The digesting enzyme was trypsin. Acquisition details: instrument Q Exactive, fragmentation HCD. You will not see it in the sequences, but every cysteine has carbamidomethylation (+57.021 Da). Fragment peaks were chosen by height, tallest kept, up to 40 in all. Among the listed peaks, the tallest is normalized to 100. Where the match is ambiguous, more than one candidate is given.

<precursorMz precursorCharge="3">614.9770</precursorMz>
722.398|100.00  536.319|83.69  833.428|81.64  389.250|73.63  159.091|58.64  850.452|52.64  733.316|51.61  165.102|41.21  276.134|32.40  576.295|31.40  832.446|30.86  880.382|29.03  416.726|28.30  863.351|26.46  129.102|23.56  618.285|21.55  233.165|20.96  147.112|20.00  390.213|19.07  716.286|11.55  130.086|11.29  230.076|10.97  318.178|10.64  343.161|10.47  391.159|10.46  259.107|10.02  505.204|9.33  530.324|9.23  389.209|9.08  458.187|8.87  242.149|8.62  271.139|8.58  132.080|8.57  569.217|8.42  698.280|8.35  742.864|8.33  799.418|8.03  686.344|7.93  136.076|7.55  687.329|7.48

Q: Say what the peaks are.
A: {"147.112": "y1", "389.250": "y2", "536.319": "y3", "722.398": "y4", "850.452": "y5", "276.134": "b2", "391.159": "b3", "505.204": "b4", "618.285": "b5", "733.316": "b6", "880.382": "b7", "129.102": "y1-H2O", "130.086": "y1-NH3", "833.428": "y5-NH3", "259.107": "b2-NH3", "716.286": "b6-NH3", "863.351": "b7-NH3", "230.076": "internal-DN", "242.149": "internal-IQ", "343.161": "internal-DNL", "390.213": "internal-FK(+114.04)", "458.187": "internal-DNLD", "576.295": "internal-WFK(+114.04)", "159.091": "Imm-W"}

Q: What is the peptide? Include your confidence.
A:
1. FQDNLDFIQWFK(+114.04)K	0.99